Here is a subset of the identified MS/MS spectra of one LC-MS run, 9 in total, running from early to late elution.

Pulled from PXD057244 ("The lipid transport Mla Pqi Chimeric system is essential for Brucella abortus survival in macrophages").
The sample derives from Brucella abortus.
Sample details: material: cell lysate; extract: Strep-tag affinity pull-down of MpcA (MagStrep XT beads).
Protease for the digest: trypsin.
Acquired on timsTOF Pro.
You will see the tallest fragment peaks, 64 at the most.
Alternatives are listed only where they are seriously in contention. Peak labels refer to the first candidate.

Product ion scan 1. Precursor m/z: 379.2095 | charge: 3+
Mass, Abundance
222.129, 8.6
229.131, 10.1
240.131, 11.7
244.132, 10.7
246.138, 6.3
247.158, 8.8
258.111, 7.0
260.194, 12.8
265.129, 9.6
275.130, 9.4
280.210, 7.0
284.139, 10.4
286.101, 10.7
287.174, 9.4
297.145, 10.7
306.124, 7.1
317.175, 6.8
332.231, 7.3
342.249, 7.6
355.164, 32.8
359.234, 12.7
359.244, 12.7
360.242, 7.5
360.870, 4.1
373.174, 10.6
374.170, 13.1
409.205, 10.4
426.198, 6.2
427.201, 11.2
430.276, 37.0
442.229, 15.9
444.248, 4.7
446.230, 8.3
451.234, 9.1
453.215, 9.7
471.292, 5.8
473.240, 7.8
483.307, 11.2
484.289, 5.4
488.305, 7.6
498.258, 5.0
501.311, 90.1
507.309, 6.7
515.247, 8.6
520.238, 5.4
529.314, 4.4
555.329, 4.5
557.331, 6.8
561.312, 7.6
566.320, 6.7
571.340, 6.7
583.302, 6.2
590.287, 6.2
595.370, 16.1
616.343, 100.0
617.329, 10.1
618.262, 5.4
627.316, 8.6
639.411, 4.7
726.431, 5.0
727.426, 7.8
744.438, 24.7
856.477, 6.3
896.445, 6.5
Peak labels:
mz,ion
229.131,y(2)-17
258.111,int DAA
355.164,int EKD-18
359.244,y(3)
373.174,int EKD
374.170,b(3)-18
430.276,y(4)
484.289,y(5)-17
501.311,y(5)
616.343,y(6)
726.431,y(7)-18
744.438,y(7)
Interpretation: YVEKDAALAR (confidence 99%)

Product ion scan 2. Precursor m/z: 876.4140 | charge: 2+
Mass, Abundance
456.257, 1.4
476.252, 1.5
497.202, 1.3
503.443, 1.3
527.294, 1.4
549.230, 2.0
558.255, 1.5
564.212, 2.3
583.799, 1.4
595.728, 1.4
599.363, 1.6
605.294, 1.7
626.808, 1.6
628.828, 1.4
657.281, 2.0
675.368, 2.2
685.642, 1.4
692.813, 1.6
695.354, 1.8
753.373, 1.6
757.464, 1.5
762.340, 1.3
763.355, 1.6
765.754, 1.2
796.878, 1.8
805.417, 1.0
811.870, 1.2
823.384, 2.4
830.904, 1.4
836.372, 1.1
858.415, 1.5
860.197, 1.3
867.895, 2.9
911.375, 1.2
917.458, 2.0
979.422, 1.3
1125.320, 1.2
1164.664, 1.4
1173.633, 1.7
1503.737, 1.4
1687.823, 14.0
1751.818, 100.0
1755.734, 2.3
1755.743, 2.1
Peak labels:
mz,ion
456.257,y(4)-17
527.294,y(5)-17
675.368,y(6)
695.354,y(12)^2
867.895,precursor-17^2
917.458,y(8)
1173.633,y(10)
1503.737,y(13)
1751.818,precursor
Interpretation: M(+15.99)TNTDKQNQMANAIR (confidence 90%)

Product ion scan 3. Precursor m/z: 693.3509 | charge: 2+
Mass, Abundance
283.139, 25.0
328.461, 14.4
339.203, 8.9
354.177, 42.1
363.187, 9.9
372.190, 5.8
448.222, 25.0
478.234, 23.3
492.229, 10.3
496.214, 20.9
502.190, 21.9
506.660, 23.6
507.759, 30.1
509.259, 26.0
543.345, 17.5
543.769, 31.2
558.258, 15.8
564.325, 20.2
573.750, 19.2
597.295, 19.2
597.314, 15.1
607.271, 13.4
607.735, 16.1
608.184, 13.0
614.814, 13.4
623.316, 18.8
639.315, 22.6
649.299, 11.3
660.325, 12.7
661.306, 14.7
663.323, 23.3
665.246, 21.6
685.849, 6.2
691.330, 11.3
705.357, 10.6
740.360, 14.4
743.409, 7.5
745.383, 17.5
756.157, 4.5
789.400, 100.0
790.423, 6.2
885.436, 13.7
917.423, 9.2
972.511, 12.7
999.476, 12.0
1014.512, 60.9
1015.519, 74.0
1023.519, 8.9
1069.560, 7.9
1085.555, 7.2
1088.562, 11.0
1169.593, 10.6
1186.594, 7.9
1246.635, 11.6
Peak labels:
mz,ion
283.139,b(4)-18
339.203,int QPL
354.177,b(5)-18
363.187,y(3)
372.190,b(5)
492.229,y(4)
507.759,y(9)^2
597.295,b(7)
789.400,y(7)
1014.512,y(9)
1015.519,y(9) isotope
1023.519,b(11)
1085.555,y(10)
1186.594,y(11)
Interpretation: AAGTAPQPLSESEK (confidence 90%)

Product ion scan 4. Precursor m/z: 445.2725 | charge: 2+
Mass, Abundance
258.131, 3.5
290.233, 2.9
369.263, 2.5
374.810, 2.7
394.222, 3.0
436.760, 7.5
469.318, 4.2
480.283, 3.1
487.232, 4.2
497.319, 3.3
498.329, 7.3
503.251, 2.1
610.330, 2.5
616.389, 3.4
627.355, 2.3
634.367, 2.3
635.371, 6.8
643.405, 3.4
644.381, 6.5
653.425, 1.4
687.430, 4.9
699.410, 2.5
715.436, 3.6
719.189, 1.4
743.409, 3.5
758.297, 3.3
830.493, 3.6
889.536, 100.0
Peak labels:
mz,ion
369.263,b(3)
436.760,precursor-17^2
497.319,b(4)
616.389,a(5)
627.355,b(5)-17
634.367,y(5)
644.381,b(5)
687.430,a(6)
715.436,b(6)
889.536,precursor
Interpretation: RVIQFAR (confidence 90%)

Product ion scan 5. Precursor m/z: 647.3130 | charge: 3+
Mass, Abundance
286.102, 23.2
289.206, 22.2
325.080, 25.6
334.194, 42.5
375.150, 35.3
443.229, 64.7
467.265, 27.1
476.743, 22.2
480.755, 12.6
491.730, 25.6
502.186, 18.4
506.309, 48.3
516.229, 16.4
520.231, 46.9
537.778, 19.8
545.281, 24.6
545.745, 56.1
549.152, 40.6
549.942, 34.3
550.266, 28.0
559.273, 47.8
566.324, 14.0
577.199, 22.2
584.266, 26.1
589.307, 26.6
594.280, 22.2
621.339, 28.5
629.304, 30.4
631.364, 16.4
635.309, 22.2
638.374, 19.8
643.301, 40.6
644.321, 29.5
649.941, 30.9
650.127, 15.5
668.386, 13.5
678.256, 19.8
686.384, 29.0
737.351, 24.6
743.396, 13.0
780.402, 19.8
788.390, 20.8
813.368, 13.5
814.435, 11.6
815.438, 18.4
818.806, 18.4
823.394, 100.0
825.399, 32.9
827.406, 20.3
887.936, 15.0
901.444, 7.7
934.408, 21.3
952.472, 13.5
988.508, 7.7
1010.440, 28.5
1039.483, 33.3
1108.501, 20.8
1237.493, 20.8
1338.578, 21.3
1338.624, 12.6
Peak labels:
mz,ion
334.194,b(7)-18^2
375.150,int GTES
506.309,y(4)
520.231,y(9)^2
550.266,b(11)-18^2
559.273,b(11)^2
566.324,b(6)-18
594.280,b(12)-17^2
621.339,y(5)
814.435,b(8)
823.394,y(7)
988.508,b(10)
1039.483,y(9)
1108.501,y(10)-18
1338.578,y(12)-18
Interpretation: LGKVEGTESSESDDFALR (confidence 90%)

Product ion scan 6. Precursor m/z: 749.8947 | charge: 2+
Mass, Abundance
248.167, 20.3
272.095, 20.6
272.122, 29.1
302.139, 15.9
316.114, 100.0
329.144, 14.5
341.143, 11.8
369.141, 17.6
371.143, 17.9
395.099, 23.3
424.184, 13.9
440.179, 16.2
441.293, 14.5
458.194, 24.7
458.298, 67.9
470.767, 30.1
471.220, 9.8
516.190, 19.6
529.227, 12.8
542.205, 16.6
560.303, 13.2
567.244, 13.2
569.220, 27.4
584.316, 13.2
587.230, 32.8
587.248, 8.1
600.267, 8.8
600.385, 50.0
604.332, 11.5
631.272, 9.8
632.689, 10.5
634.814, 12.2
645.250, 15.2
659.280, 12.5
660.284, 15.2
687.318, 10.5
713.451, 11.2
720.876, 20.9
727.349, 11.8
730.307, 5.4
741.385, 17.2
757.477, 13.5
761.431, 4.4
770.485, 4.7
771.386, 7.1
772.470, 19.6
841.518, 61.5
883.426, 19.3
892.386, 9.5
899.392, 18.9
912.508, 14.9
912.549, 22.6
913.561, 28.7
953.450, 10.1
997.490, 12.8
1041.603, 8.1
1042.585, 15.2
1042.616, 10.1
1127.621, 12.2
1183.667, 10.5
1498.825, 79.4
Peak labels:
mz,ion
272.122,int AAE
316.114,b(3)
329.144,int EAAG
369.141,b(4)-18
440.179,b(5)-18
458.194,b(5)
458.298,y(4)
569.220,b(6)-18
587.230,b(6)
713.451,y(7)
741.385,precursor-17^2
770.485,y(8)
841.518,y(9)
912.549,y(10)
1041.603,y(11)
1042.616,y(11) isotope
1183.667,y(13)
Interpretation: AEDAAEAAGLAAPLTK (confidence 90%)

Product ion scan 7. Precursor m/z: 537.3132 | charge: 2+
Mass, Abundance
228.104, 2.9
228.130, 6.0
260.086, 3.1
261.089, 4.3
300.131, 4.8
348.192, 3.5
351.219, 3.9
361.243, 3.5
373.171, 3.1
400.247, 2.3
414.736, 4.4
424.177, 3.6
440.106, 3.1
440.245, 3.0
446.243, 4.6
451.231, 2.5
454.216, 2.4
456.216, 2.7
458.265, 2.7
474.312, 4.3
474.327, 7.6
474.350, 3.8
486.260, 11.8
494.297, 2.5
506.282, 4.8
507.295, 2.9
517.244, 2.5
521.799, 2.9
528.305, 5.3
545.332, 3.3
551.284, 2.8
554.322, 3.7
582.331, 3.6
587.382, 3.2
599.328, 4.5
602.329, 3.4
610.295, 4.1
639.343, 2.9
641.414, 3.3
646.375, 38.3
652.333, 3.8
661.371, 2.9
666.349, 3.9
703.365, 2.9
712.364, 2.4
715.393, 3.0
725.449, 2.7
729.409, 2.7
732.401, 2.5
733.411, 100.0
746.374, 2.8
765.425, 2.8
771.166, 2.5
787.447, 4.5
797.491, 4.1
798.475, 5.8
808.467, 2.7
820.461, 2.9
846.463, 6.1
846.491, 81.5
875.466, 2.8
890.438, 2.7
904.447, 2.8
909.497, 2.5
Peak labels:
mz,ion
228.130,b(3)
260.086,int SGD
361.243,y(3)
373.171,int LSGD
474.327,y(4)
528.305,precursor-18^2
646.375,y(6)
715.393,y(7)-18
733.411,y(7)
846.491,y(8)
909.497,b(10)-18
Interpretation: AGVLSGDLITK (confidence 99%)

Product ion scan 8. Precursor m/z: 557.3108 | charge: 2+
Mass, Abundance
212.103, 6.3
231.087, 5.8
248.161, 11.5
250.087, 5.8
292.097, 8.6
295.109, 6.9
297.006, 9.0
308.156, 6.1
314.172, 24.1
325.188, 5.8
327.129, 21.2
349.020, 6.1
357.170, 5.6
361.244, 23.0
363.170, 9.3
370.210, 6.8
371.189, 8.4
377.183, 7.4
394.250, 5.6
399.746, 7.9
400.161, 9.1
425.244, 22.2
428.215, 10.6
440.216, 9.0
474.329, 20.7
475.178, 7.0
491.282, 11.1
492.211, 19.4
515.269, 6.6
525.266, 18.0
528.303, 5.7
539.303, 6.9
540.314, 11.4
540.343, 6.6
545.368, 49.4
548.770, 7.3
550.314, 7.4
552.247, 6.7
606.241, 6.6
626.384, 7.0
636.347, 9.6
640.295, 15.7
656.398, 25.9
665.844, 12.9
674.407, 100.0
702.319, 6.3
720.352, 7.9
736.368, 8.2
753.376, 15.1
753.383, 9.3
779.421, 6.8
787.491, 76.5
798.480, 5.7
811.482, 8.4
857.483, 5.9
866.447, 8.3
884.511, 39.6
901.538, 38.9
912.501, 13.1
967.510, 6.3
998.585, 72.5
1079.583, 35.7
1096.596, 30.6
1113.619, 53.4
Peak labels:
mz,ion
212.103,int PN
248.161,y(2)
314.172,int LEA
325.188,int PNL
327.129,b(3)
361.244,y(3)
394.250,y(7)^2
428.215,int NLEA
440.216,b(4)
474.329,y(4)
491.282,y(9)-17^2
525.266,int PNLEA
545.368,y(5)
640.295,b(6)
656.398,y(6)-18
674.407,y(6)
753.376,b(7)
787.491,y(7)
884.511,y(8)-17
901.538,y(8)
967.510,b(9)
998.585,y(9)
1113.619,precursor
Interpretation: DPNLEALITK (confidence 99%)

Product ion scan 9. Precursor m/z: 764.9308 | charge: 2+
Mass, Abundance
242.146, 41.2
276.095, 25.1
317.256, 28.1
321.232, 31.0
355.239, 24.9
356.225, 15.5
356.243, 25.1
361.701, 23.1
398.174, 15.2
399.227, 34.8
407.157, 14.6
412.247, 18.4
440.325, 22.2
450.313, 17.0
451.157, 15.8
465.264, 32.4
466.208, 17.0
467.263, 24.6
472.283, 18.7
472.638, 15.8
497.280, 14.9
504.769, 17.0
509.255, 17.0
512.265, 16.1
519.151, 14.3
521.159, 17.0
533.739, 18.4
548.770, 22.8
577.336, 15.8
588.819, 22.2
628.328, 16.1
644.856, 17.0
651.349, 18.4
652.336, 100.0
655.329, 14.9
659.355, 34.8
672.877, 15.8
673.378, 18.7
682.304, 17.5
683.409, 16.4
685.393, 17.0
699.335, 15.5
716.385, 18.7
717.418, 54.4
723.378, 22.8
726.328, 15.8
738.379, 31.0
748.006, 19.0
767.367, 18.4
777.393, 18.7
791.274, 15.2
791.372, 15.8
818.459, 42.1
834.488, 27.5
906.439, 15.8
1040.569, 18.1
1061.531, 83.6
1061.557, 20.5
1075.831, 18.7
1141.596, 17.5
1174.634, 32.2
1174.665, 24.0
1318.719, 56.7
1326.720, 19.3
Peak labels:
mz,ion
242.146,b(3)
355.239,b(4)
450.313,b(5)-18
672.877,y(13)^2
673.378,y(13)^2 isotope
717.418,y(7)
818.459,y(8)
1061.557,y(10)
1174.634,y(11)
1326.720,y(13)-18
Interpretation: ALGILDQTGTLEIGK (confidence 90%)